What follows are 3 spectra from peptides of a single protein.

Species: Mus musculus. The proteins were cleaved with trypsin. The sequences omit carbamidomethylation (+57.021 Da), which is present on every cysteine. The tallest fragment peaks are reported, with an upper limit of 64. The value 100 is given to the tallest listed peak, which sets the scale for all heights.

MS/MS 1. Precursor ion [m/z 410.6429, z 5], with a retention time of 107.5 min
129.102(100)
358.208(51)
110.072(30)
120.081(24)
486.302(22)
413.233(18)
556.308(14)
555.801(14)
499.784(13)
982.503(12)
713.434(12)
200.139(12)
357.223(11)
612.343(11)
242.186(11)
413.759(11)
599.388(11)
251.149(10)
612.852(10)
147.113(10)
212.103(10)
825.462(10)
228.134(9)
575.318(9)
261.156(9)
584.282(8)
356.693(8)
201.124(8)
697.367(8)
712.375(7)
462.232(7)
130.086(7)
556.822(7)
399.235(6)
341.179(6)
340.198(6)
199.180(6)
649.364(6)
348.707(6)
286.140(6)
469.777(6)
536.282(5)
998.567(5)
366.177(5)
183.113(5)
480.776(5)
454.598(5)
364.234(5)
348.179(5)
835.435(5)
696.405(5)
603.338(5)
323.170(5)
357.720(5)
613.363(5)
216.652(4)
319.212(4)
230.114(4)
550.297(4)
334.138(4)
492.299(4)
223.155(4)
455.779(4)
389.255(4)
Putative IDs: {"IKFADIHIIGDINIKPNK": "near certain"}
Labelled peaks: y1 (147.113); y2 (261.156); y3 (358.208); y4 (486.302); y5 (599.388); y6 (713.434); y6++ (357.223); y7++ (413.759); y9 (998.567); y9++ (499.784); y12+++ (454.598); y13+++ (492.299); y16+++ (603.338); b2 (242.186); b3 (389.255); b5 (575.318); b7 (825.462); b7++ (413.233); b8++ (469.777); b11++ (612.343); y1-H2O (129.102); y1-NH3 (130.086); y3-H2O (340.198); y3-NH3 (341.179); y6-NH3 (696.405); y6-NH3++ (348.707); internal-IN-CO (200.139); internal-PN (212.103); internal-IH-CO (223.155); internal-IN (228.134); internal-IH (251.149); internal-IGD (286.140); internal-FAD (334.138); internal-IHI (364.234); internal-DIH (366.177); internal-KFAD (462.232); immonium H (110.072); immonium F (120.081)

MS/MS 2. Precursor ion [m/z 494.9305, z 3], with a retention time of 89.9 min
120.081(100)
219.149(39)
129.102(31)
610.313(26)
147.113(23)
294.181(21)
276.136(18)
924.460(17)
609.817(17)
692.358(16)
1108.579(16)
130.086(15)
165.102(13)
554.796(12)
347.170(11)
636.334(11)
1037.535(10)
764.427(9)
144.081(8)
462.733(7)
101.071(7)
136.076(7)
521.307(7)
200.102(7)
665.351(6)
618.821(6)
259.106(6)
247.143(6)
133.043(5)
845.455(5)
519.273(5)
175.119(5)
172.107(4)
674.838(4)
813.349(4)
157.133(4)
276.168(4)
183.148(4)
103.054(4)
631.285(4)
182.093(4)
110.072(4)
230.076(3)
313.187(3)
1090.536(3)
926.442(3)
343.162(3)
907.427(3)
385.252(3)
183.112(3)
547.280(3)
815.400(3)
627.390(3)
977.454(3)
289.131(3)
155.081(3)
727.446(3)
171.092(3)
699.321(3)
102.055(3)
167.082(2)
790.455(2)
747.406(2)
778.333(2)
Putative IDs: {"VFQALCKDNIFK": "near certain"}
Labelled peaks: y1 (147.113); y2 (294.181); y4 (521.307); y5 (636.334); y6 (764.427); y7 (924.460); y7++ (462.733); y8 (1037.535); y8++ (519.273); y9 (1108.579); y9++ (554.796); y10++ (618.821); y11++ (692.358); b2 (247.143); y1-H2O (129.102); y1-NH3 (130.086); y2-H2O (276.168); y6-NH3 (747.406); y7-NH3 (907.427); y10-H2O++ (609.817); y10-NH3++ (610.313); a2 (219.149); internal-QA-CO (172.107); internal-QA (200.102); internal-DN (230.076); internal-FQ (276.136); internal-CK (289.131); internal-QAL (313.187); internal-DNI (343.162); internal-FQA (347.170); immonium Q (101.071); immonium F (120.081); immonium C(cam) (133.043)

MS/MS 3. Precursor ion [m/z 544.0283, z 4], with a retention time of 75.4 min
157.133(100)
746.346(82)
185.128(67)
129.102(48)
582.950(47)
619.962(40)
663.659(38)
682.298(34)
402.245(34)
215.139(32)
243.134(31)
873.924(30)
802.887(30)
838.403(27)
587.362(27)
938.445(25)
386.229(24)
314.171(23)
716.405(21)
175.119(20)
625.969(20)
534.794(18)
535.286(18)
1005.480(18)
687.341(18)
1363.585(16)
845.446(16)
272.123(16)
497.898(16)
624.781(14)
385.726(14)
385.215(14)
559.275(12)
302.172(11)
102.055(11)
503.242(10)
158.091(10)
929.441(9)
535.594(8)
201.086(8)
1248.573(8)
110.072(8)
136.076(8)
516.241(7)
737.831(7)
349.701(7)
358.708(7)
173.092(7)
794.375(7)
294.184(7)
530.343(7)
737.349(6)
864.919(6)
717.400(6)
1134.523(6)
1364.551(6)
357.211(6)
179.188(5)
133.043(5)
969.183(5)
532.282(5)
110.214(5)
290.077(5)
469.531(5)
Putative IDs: {"LALEAAIKDNECEEGKGGIR": "near certain"}
Labelled peaks: y1 (175.119); y4 (402.245); y5 (530.343); y6 (587.362); y6++ (294.184); y7 (716.405); y7++ (358.708); y8 (845.446); y9 (1005.480); y9++ (503.242); y10 (1134.523); y11 (1248.573); y11++ (624.781); y12 (1363.585); y12++ (682.298); y13++ (746.346); y13+++ (497.898); y14++ (802.887); y14+++ (535.594); y15++ (838.403); y15+++ (559.275); y16++ (873.924); y16+++ (582.950); y17++ (938.445); y17+++ (625.969); y18+++ (663.659); y19+++ (687.341); b2 (185.128); y1-NH3 (158.091); y4-NH3 (385.215); y7-H2O++ (349.701); y13-NH3++ (737.831); y14-NH3++ (794.375); y16-H2O++ (864.919); y17-H2O++ (929.441); a2 (157.133); internal-EA-CO (173.092); internal-EA (201.086); internal-LE-CO (215.139); internal-LE (243.134); internal-EAA (272.123); internal-ALE (314.171); internal-IKD (357.211); immonium E (102.055); immonium C(cam) (133.043)

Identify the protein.
Solute carrier family 12 member 1 (Slc12a1, P55014).

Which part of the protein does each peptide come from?
VFQALCKDNIFK (514-525), LALEAAIKDNECEEGKGGIR (835-854), IKFADIHIIGDINIKPNK (964-981).

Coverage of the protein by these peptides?
50 of 1095 residues (5%).